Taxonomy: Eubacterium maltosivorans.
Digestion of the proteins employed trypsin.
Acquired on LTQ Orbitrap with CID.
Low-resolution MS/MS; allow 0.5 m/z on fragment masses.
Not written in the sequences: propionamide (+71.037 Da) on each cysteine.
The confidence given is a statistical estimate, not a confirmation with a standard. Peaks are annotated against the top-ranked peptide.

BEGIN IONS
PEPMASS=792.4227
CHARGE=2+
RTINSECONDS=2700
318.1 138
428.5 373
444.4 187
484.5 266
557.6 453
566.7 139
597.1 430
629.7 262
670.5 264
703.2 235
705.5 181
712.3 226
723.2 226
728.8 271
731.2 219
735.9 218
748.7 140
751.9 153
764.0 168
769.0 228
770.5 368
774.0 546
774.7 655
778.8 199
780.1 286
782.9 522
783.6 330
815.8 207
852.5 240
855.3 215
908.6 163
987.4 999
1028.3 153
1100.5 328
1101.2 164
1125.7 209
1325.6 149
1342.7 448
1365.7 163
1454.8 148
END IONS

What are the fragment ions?
428.5 [y4] | 557.6 [y5] | 987.4 [y9] | 1100.5 [y10] | 1342.7 [y12] | 735.9 [y13++] | 484.5 [b4] | 705.5 [b13++] | 1325.6 [y12-NH3] | 782.9 [p-H2O++]

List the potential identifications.
LKEILGEEDEPVGR
Assignment confidence: firm, 99%
Other candidates: n/a

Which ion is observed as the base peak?
Assignment for m/z 987.4: y9, i.e. the last 9 residues (GEEDEPVGR), charge 1+.

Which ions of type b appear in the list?
b4 and b13.